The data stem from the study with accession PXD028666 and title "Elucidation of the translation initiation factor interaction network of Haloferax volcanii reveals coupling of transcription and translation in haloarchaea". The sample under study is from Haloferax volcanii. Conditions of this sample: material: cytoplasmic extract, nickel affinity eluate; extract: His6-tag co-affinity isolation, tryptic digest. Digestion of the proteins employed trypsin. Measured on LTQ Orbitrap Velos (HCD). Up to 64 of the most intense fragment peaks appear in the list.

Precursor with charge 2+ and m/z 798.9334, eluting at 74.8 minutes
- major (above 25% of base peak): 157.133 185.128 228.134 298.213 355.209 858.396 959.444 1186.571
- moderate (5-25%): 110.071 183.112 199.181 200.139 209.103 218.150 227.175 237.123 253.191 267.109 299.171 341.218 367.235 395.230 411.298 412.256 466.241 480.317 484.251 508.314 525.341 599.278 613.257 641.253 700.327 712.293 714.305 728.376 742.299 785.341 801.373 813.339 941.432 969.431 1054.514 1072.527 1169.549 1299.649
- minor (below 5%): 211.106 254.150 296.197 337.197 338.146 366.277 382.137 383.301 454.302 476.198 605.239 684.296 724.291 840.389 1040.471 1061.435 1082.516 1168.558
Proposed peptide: LALLNITGTTDEHAK, probability 0.99
Calculated monoisotopic mass: 1595.8519 Da; Mass error: +0.2 ppm; Matched intensity: 78%; Bond coverage: 12 of 14; Order not fixed by the main ion series: L1-A2, A14-K15
Marked peaks: {"y2": 218.150, "y3": 355.209, "y4": 484.251, "y5": 599.278, "y6": 700.327, "y7": 801.373, "y8": 858.396, "y9": 959.444, "y10": 1072.527, "y11": 1186.571, "y12": 1299.649, "b2": 185.128, "b3": 298.213, "b4": 411.298, "b5": 525.341, "y2-H2O": 200.139, "y3-H2O": 337.197, "y4-H2O": 466.241, "y8-H2O": 840.389, "y9-H2O": 941.432, "y10-H2O": 1054.514, "y11-H2O": 1168.558, "y11-NH3": 1169.549, "b5-NH3": 508.314, "a2": 157.133, "a4": 383.301, "internal LL-CO": 199.181, "internal HA": 209.103, "internal LL": 227.175, "internal LN": 228.134, "internal EH": 267.109, "internal EHA": 338.146, "internal LLN": 341.218, "internal DEH": 382.137, "internal ALLN": 412.256, "internal LLNI": 454.302, "Imm-H": 110.071}